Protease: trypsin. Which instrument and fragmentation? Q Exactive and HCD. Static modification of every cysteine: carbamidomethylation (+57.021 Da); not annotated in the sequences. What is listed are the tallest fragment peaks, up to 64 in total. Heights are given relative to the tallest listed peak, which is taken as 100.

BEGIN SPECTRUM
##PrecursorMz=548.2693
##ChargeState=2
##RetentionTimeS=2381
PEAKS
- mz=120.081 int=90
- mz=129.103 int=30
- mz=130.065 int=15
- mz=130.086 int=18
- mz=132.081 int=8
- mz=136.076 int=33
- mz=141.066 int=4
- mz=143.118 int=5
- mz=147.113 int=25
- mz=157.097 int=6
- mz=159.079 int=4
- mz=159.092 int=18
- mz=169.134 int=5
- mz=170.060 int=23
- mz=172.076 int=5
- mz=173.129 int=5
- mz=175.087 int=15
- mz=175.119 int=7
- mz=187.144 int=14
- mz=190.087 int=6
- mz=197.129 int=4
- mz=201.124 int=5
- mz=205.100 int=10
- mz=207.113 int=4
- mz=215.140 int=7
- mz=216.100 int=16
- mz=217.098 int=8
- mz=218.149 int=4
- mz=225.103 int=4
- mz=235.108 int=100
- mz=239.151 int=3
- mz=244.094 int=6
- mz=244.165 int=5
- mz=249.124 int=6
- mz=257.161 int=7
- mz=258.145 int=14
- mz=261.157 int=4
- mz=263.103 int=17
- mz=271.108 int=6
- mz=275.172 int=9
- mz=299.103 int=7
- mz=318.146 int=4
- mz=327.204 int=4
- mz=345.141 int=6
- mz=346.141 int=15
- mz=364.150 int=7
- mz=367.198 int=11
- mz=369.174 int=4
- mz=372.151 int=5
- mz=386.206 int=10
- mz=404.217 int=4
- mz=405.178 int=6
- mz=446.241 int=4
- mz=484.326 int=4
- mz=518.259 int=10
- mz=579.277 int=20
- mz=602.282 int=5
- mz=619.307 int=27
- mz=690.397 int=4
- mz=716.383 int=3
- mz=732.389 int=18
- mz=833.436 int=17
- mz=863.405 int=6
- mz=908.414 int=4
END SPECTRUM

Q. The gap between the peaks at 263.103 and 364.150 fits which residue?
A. The gap equals 101.047 and corresponds to threonine (T), which has a residue mass of 101.048.

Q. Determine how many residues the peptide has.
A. 9 residues in total.

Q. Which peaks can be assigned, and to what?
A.
ion	m/z
y1 +K	147.113
y2 +Q	275.172
y3 +E	404.217
y4 +N	518.259
y5 +T	619.307
y6 +L	732.389
y7 +T	833.436
b2 +DF	263.103
b3 +T	364.150
y1-H2O	129.103
y1-NH3	130.086
y2-H2O	257.161
y2-NH3	258.145
y3-H2O	386.206
y5-NH3	602.282
b3-H2O	346.141
a2	235.108
internal TL-CO	187.144
internal TL-H2O	197.129
internal TL	215.140
internal TN	216.100
internal NE	244.094
internal FT	249.124
internal TNE	345.141
internal NEQ	372.151
immonium F	120.081

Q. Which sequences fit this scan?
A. DFTLTNEQK (99%)

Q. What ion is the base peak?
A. Assignment for m/z 235.108: a2, i.e. the first 2 residues (DF), charge 1+, minus CO.

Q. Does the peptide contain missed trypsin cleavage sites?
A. Zero missed sites.

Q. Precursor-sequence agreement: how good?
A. The m/z calculates to 548.2695, so the error is -0.3 ppm.

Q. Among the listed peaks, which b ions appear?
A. b2 and b3.